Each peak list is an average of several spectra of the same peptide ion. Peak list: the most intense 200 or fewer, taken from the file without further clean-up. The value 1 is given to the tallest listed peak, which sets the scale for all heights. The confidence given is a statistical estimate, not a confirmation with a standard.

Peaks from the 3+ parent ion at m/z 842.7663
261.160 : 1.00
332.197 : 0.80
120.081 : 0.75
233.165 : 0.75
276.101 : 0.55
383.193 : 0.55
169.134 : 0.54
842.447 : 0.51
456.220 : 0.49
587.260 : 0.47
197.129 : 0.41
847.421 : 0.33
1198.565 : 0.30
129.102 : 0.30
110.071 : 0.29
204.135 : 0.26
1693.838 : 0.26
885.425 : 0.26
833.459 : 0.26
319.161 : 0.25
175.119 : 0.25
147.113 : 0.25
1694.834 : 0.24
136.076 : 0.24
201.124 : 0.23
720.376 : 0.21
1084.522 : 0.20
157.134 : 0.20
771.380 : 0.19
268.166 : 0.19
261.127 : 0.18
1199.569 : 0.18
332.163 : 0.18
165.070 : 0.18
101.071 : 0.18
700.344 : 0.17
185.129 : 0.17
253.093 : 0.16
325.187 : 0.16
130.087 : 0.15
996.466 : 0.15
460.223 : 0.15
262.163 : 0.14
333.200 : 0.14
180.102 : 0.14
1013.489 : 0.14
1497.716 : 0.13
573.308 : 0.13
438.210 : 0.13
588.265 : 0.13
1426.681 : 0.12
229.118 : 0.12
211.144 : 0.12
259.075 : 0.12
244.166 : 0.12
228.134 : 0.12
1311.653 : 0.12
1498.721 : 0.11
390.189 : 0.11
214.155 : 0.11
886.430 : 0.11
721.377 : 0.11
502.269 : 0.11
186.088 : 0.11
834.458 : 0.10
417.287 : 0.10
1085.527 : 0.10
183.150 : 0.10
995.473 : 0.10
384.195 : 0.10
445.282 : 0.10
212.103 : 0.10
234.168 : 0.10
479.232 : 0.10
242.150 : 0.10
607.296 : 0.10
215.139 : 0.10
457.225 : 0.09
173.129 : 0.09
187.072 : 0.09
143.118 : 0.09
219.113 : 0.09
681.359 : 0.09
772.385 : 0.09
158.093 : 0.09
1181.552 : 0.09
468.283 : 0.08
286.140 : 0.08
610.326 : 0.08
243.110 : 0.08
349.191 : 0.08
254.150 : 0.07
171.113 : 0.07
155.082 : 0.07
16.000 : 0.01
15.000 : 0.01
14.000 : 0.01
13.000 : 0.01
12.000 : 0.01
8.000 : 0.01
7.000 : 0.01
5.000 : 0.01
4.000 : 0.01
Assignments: 101.071 imm(Q), 110.071 imm(H), 120.081 imm(F), 129.102 y1-H2O, 130.087 y1-NH3, 143.118 int VA-CO, 147.113 y1, 157.134 int AI-CO, 158.093 int NA-CO, 169.134 int PV-CO, 171.113 int VA, 183.150 int LP-CO, 185.129 int AI, 186.088 int NA, 187.072 int AD, 197.129 int PV, 201.124 int DI-CO, 204.135 y2, 211.144 int LP, 214.155 int QL-CO, 219.113 int FA, 228.134 int IN, 229.118 int DI, 233.165 a2, 234.168 a2 isotope, 242.150 int QL, 243.110 int QN, 253.093 int HD, 261.127 int IM[Oxidation], 261.160 b2, 262.163 b2 isotope, 268.166 int PVA, 276.101 int M[Oxidation]Q, 286.140 int VAD, 319.161 y3, 332.163 int AIM[Oxidation], 332.197 b3, 333.200 b3 isotope, 383.193 int PVAD, 384.195 int PVAD isotope, 417.287 a4, 438.210 y4-H2O, 445.282 b4, 456.220 y4, 457.225 y4 isotope, 460.223 int AIM[Oxidation]Q, 479.232 int FAIM[Oxidation], 502.269 int IM[Oxidation]QL, 587.260 y5, 588.265 y5 isotope, 610.326 int PVADIN, 700.344 y6, 720.376 b6, 721.377 b6 isotope, 771.380 y7, 772.385 y7 isotope, 833.459 b7, 834.458 b7 isotope, 847.421 y16 2+, 885.425 y8, 886.430 y8 isotope, 995.473 y9-H2O, 996.466 y9-NH3, 1013.489 y9, 1084.522 y10, 1085.527 y10 isotope, 1198.565 y11, 1199.569 y11 isotope, 1311.653 y12, 1426.681 y13, 1497.716 y14, 1498.721 y14 isotope, 1693.838 y16, 1694.834 y16 isotope
Best hit: LFAIM[Oxidation]QLPVADINAQNAIMHDGK, probability 0.99
Formula: C111H180N30O33S2; Cleavages seen: 19 of 22; Protein: Glycine betaine/proline betaine-binding periplasmic protein (proX, P0AFM2); Location: 275-297; Stretches of unproven order: L1-F2, M5-Q6, P8-V9

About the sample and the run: Origin (species): Escherichia coli. Fragmentation was carried out by HCD.